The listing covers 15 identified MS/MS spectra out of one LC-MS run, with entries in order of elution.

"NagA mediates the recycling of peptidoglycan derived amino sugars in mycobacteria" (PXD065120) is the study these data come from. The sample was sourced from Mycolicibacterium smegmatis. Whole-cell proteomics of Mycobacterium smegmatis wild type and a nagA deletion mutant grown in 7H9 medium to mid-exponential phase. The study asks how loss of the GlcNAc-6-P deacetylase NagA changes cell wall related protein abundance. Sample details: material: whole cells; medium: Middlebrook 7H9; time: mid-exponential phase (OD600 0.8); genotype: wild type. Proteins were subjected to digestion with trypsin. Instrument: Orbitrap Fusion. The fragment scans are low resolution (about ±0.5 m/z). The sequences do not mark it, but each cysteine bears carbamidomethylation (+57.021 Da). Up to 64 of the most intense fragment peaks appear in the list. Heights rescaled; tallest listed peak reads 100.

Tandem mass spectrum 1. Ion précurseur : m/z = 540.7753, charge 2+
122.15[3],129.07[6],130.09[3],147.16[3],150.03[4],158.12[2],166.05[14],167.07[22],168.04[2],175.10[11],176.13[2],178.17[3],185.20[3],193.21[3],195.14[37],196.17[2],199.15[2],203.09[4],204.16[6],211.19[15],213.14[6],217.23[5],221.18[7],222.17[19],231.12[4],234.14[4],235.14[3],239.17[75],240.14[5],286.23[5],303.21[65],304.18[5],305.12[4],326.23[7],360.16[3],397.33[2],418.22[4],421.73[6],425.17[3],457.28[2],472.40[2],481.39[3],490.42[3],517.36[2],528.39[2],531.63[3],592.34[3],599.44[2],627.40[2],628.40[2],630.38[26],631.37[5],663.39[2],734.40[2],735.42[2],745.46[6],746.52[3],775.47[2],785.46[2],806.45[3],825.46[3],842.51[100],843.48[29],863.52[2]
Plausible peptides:
1. THPDLVDQR (99%)
Mods: none | Chemical formula: C45H73N15O16 | Calculated mass: 1079.5360 Da | Share of listed intensity explained: 64% | Observed mass: 1079.536 Da
Labelled peaks: y1 175.10; y2 303.21; y3 418.22; y4 517.36; y5 630.38; y6 745.46; y7 842.51; b2 239.17; b6 663.39; y1-NH3 158.12; y2-NH3 286.23; y7-NH3 825.46; b2-H2O 221.18; b2-NH3 222.17; a2 211.19; y5 M+1 631.37; y6 M+1 746.52; y7 M+1 843.48

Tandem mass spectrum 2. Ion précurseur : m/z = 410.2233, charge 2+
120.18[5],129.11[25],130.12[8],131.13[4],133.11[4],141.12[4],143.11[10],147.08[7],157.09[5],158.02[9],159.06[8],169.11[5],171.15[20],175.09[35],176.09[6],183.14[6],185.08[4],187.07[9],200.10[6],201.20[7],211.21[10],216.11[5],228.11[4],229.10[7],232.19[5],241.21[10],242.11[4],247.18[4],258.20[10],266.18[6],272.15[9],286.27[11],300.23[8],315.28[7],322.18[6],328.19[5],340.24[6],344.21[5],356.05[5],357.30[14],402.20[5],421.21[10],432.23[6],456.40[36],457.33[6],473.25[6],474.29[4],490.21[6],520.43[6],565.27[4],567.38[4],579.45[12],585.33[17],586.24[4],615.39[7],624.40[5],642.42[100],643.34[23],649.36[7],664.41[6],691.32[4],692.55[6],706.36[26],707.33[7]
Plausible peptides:
1. IGEVVM(ox)R (99%)
Mods: oxidation on M6 | Chemical formula: C34H62N10O11S | Calculated mass: 818.4320 Da | Share of listed intensity explained: 24% | Observed mass: 818.432 Da
Labelled peaks: y1 175.09; y2 322.18; y3 421.21; y5 649.36; y6 706.36; b2 171.15; b3 300.23; y1-H2O 157.09; y1-NH3 158.02; a2 143.11; a3 272.15; y6 M+1 707.33

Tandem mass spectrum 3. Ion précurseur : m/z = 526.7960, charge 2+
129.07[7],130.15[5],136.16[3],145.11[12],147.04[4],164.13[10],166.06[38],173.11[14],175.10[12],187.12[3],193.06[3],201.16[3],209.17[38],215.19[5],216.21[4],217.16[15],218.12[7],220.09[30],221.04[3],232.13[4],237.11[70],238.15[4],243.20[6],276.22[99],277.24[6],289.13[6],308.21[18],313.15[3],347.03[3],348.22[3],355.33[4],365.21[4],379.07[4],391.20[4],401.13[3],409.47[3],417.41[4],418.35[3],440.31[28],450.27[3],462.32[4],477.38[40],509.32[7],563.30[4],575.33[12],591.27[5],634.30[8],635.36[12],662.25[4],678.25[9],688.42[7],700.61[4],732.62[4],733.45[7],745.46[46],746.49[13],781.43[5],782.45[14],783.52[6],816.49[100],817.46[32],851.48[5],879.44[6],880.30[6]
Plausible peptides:
1. VHAGLLADTR (99%)
Mods: none | Chemical formula: C45H77N15O14 | Calculated mass: 1051.5774 Da | Share of listed intensity explained: 58% | Observed mass: 1051.577 Da
Labelled peaks: y1 175.10; y2 276.22; y3 391.20; y4 462.32; y5 575.33; y6 688.42; y7 745.46; y8 816.49; y9++ 477.38; b2 237.11; b3 308.21; b4 365.21; a2 209.17; a5 450.27; y7 M+1 746.49; y8 M+1 817.46

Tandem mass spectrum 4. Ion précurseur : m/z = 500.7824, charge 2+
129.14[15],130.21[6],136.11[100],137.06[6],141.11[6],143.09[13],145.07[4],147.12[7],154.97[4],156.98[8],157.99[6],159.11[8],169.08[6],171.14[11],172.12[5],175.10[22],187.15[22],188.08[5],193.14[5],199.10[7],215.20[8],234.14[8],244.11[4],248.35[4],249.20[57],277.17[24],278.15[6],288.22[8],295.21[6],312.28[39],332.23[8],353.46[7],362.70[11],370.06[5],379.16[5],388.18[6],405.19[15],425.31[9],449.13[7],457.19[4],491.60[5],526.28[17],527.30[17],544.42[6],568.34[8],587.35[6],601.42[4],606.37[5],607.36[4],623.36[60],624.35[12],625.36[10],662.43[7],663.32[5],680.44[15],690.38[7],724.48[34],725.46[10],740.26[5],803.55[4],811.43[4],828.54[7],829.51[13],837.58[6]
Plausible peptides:
1. YLTPTLHR (99%)
Mods: none | Chemical formula: C46H73N13O12 | Calculated mass: 999.5502 Da | Share of listed intensity explained: 41% | Observed mass: 999.550 Da
Labelled peaks: y1 175.10; y2 312.28; y3 425.31; y4 526.28; y5 623.36; y6 724.48; y6++ 362.70; y7 837.58; b2 277.17; y2-NH3 295.21; y5-NH3 606.37; b4-H2O 457.19; a2 249.20; y5 M+1 624.35; y6 M+1 725.46

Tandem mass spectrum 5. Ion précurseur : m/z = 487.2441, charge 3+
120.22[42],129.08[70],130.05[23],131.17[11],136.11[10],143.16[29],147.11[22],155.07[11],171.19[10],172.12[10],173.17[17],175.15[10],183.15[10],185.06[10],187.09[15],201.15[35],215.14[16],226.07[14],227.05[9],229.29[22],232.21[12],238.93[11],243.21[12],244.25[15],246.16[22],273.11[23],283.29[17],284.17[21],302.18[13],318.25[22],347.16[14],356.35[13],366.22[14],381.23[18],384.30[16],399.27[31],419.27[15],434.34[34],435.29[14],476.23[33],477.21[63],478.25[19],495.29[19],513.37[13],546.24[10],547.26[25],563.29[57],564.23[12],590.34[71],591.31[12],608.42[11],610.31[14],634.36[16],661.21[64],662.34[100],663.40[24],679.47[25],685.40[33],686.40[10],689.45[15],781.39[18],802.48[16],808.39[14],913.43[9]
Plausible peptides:
1. EDLHLAFASGTGNK (99%)
Mods: none | Chemical formula: C63H98N18O22 | Calculated mass: 1458.7103 Da | Share of listed intensity explained: 39% | Observed mass: 1458.710 Da
Labelled peaks: y1 147.11; y3 318.25; y4 419.27; y5 476.23; y6 563.29; y7 634.36; y8 781.39; b4 495.29; b6 679.47; y1-H2O 129.08; y2-H2O 243.21; y6-NH3 546.24; b4-H2O 477.21; b5-H2O 590.34; b7-H2O 808.39; b5 or y12++ 608.42; Imm-F 120.22; b4-H2O M+1 478.25; y6 M+1 564.23; b5-H2O M+1 591.31

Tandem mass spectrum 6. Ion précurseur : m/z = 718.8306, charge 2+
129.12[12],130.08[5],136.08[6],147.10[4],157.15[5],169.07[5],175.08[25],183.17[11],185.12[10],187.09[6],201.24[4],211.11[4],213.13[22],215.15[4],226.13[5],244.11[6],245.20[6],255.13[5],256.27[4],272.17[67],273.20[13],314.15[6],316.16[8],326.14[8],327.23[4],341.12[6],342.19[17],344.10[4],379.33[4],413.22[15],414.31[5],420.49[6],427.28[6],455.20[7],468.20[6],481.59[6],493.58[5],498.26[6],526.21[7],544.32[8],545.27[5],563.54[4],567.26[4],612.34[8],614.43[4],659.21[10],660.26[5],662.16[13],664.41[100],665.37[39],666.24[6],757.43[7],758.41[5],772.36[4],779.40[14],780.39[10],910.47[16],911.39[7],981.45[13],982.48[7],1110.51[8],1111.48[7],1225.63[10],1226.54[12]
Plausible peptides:
1. LPDEAMDPSAAYR isolated at M+1 (90%)
Mods: none | Chemical formula: C61H94N16O22S | Calculated mass: 1434.6449 Da | Share of listed intensity explained: 48% | Observed mass: 1435.647 Da (M+1 peak)
Labelled peaks: y1 175.08; y5 567.26; y6 664.41; y7 779.40; y8 910.47; y9 981.45; y10 1110.51; y11 1225.63; y12++ 662.16; b2 211.11; b3 326.14; b4 455.20; b5 526.21; b7 772.36; y1-H2O 157.15; a2 183.17; a4 427.28; a5 498.26; Imm-Y 136.08; y6 M+1 665.37; y8 M+1 911.39; y9 M+1 982.48; y10 M+1 1111.48

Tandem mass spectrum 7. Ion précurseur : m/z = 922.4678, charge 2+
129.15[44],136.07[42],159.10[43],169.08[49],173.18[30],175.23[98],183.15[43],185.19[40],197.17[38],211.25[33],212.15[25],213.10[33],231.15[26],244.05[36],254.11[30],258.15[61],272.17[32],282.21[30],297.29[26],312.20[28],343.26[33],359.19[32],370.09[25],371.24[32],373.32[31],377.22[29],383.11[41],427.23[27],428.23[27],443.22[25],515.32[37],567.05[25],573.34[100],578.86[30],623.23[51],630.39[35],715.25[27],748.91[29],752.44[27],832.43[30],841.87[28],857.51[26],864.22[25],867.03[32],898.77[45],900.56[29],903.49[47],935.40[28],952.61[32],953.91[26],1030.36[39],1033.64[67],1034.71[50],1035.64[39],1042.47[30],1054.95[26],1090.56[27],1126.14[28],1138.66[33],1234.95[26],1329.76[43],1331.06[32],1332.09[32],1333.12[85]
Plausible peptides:
1. AADAVSEALLASATPVDDK (90%)
Mods: none | Chemical formula: C78H130N20O31 | Calculated mass: 1842.9211 Da | Share of listed intensity explained: 21% | Observed mass: 1842.921 Da
Labelled peaks: y3 377.22; y5 573.34; y8 832.43; y9 903.49; y13 1329.76; b3 258.15; b5 428.23; b6 515.32; b8 715.25; y1-H2O 129.15; y9-H2O++ 443.22; b4-NH3 312.20

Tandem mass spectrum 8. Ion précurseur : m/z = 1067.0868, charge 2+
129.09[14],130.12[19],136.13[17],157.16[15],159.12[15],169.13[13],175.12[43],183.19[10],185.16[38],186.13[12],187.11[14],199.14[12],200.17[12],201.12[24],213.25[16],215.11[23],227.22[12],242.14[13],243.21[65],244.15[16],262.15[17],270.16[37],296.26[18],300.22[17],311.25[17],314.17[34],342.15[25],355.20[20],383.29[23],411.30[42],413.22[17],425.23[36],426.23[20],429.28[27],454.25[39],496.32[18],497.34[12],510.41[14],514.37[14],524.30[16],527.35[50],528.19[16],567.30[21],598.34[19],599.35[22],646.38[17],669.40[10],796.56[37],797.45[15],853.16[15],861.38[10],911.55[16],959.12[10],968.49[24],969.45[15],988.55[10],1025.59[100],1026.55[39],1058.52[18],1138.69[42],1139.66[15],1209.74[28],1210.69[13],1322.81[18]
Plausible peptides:
1. LEVSLPGDLAIGGGGGAAAPGVVR (99%)
Mods: none | Chemical formula: C93H157N27O30 | Calculated mass: 2132.1590 Da | Share of listed intensity explained: 56% | Observed mass: 2132.159 Da
Labelled peaks: y1 175.12; y5 527.35; y6 598.34; y7 669.40; y9 797.45; y11 911.55; y12 968.49; y13 1025.59; y14 1138.69; y15 1209.74; y16 1322.81; y19++ 796.56; y20++ 853.16; b2 243.21; b3 342.15; b4 429.28; y1-H2O 157.16; y3-H2O 355.20; y5-NH3 510.41; b4-H2O 411.30; b5-H2O 524.30; a2 215.11; a3 314.17; a5 514.37; y5 M+1 528.19; y12 M+1 969.45; y13 M+1 1026.55; y14 M+1 1139.66; y15 M+1 1210.69

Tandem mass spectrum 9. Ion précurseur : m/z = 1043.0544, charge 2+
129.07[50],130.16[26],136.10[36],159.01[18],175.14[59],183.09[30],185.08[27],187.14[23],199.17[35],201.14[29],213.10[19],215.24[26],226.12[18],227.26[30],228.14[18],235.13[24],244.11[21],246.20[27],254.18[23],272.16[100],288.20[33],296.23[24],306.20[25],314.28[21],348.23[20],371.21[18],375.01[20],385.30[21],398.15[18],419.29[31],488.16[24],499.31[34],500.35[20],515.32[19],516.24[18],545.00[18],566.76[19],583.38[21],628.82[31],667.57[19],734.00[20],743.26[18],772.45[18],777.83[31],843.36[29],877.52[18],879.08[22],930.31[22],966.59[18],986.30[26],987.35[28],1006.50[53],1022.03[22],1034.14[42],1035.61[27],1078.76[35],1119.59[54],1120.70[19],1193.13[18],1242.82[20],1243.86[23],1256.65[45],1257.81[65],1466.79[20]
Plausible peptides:
1. LLSFASPLHLYAEEIEPR (99%)
Mods: none | Chemical formula: C97H149N23O28 | Calculated mass: 2084.0942 Da | Share of listed intensity explained: 42% | Observed mass: 2084.094 Da
Labelled peaks: y1 175.14; y2 272.16; y6 772.45; y7 843.36; y8 1006.50; y9 1119.59; y10 1256.65; y10++ 628.82; y12 1466.79; y12++ 734.00; y13++ 777.83; b2 227.26; b3 314.28; b9 966.59; b11 1242.82; y2-H2O 254.18; b3-H2O 296.23; b5-NH3 515.32; a2 199.17; prec-H2O++ 1034.14; Imm-Y 136.10; y9 M+1 1120.70

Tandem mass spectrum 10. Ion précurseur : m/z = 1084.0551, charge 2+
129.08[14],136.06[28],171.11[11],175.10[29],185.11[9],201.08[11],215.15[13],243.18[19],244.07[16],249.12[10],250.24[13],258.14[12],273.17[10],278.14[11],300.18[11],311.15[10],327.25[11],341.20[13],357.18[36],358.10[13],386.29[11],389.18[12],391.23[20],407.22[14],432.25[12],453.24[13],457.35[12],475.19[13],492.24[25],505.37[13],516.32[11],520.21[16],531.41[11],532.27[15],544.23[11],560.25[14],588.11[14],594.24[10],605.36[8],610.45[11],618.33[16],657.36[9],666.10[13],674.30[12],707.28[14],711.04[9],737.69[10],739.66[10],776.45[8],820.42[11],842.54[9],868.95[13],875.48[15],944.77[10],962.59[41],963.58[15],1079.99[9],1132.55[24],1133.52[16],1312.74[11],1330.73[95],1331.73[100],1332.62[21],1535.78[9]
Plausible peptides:
1. IENYLGFPTGISGAELATSAR (99%)
Mods: none | Chemical formula: C96H151N25O32 | Calculated mass: 2166.0957 Da | Share of listed intensity explained: 52% | Observed mass: 2166.096 Da
Labelled peaks: y1 175.10; y5 505.37; y6 618.33; y9 875.48; y10 962.59; y12 1132.55; y14 1330.73; y14++ 666.10; y15++ 739.66; b2 243.18; b3 357.18; b4 520.21; y14-H2O 1312.74; b7-NH3 820.42; b13-H2O 1331.73; a2 215.15; a4 492.24; a5 605.36; Imm-Y 136.06; y10 M+1 963.58; y12 M+1 1133.52

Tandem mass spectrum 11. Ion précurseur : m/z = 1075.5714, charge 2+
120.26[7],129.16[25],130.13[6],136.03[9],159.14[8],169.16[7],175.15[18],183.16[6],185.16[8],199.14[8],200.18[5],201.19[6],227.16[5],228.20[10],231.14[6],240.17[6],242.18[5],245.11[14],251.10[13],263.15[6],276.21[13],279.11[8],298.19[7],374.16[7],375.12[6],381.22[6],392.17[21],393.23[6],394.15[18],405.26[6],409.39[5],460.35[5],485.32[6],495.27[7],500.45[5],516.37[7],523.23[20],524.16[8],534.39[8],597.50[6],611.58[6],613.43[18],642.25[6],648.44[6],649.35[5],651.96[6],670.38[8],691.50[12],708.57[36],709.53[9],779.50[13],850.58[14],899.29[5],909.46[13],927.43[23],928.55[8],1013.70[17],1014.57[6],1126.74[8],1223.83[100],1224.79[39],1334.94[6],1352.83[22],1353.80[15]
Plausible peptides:
1. MFDEFKEPLYAAPPLLLR (99%)
Mods: none | Chemical formula: C103H156N22O26S | Calculated mass: 2149.1282 Da | Share of listed intensity explained: 62% | Observed mass: 2149.128 Da
Labelled peaks: y1 175.15; y5 611.58; y6 708.57; y7 779.50; y8 850.58; y9 1013.70; y10 1126.74; y11 1223.83; y12 1352.83; b2 279.11; b3 394.15; b4 523.23; b5 670.38; b7 927.43; y6-NH3 691.50; y12-H2O 1334.94; b7-H2O 909.46; a2 251.10; a4 495.27; a5 642.25; Imm-F 120.26; Imm-Y 136.03; b4 M+1 524.16; y6 M+1 709.53; b7 M+1 928.55; y9 M+1 1014.57; y11 M+1 1224.79; y12 M+1 1353.80

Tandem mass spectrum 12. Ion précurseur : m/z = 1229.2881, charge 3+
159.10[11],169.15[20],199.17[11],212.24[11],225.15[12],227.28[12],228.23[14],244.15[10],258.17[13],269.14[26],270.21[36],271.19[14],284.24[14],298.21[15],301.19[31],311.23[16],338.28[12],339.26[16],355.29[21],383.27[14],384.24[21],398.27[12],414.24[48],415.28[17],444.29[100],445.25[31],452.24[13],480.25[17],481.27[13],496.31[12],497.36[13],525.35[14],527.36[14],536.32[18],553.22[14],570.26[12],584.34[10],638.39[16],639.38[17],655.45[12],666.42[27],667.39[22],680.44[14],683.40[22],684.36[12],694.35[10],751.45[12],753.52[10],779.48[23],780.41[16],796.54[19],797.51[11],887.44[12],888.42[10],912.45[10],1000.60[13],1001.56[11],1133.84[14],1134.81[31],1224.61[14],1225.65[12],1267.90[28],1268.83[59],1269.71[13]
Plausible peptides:
1. VGLINWLIQDPGNPAVAAEQEFVSHLAEQDPAEK (90%)
Mods: none | Chemical formula: C165H253N43O53 | Calculated mass: 3684.8424 Da | Share of listed intensity explained: 40% | Observed mass: 3684.842 Da
Labelled peaks: y4 444.29; y8 887.44; y9 1000.60; y11 1224.61; y24++ 1267.90; b3 270.21; b4 383.27; b5 497.36; b6 683.40; b7 796.54; y2-H2O 258.17; b5-NH3 480.25; b6-NH3 666.42; b7-NH3 779.48; b10-H2O 1134.81; a6 655.45; Imm-W 159.10; y4 M+1 445.25; b6 M+1 684.36; b7 M+1 797.51; y11 M+1 1225.65

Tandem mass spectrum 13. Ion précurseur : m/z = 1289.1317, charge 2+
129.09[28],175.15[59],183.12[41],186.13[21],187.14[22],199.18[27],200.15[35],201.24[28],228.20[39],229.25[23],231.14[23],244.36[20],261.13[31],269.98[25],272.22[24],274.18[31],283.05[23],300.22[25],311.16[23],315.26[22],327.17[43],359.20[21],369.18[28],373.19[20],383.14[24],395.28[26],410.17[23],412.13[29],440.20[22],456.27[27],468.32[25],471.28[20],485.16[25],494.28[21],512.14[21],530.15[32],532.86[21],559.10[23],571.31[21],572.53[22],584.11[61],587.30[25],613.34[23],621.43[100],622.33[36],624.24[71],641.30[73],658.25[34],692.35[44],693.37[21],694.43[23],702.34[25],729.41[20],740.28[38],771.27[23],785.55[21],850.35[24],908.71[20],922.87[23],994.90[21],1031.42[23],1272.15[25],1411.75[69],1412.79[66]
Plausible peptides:
1. QVSDNGGVYFVPAFSGLFAPYWR (90%)
Mods: none | Chemical formula: C124H169N29O32 | Calculated mass: 2576.2488 Da | Share of listed intensity explained: 35% | Observed mass: 2576.249 Da
Labelled peaks: y1 175.15; y4 621.43; y5 692.35; y12 1411.75; b2 228.20; b3 315.26; b7 658.25; b4-H2O 412.13; b7-NH3 641.30; b8-NH3 740.28; a2 200.15; a8 729.41; y4 M+1 622.33; y5 M+1 693.37; y12 M+1 1412.79

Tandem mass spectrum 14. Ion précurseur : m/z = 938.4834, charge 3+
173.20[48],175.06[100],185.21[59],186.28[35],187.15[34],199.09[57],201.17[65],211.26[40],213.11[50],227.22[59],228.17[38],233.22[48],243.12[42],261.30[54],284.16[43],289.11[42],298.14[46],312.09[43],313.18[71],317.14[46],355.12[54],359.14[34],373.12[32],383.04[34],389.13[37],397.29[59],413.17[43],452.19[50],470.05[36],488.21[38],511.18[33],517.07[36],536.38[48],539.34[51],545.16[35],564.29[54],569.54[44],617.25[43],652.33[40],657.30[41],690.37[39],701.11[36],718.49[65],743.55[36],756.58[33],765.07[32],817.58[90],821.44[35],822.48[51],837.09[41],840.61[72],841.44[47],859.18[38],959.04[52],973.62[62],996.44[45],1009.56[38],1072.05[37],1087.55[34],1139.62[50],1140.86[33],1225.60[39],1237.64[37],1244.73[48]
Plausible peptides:
1. EGPAALPWGDLGVDVVVESTGIFTNAAK (90%)
Mods: none | Chemical formula: C127H197N31O41 | Calculated mass: 2812.4283 Da | Share of listed intensity explained: 16% | Observed mass: 2812.428 Da
Labelled peaks: y3 289.11; y8 821.44; y10 1009.56; y12 1237.64; y14++ 718.49; y20++ 996.44; b3 284.16; b4 355.12; b6 539.34; b8 822.48

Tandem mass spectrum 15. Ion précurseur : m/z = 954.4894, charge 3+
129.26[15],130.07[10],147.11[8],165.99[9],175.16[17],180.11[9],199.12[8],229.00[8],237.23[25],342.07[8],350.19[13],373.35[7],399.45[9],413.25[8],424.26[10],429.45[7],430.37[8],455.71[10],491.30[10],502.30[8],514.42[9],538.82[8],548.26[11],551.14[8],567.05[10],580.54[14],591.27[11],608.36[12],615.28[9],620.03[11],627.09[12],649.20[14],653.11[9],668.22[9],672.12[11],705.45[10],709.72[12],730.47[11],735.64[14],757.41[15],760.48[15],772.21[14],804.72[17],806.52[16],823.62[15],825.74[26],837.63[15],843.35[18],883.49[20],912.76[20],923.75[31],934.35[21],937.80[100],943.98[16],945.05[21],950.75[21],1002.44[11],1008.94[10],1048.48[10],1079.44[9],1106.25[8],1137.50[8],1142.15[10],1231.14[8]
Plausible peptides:
1. VHLDQETGQTVIGGM(ox)GELHLDILVDR (90%)
Mods: oxidation on M15 | Chemical formula: C122H201N35O42S | Calculated mass: 2860.4389 Da | Share of listed intensity explained: 16% | Observed mass: 2860.446 Da
Labelled peaks: y1 175.16; y4 502.30; y5 615.28; y6 730.47; y7 843.35; y14+++ 514.42; y21+++ 757.41; b2 237.23; b3 350.19; b7 823.62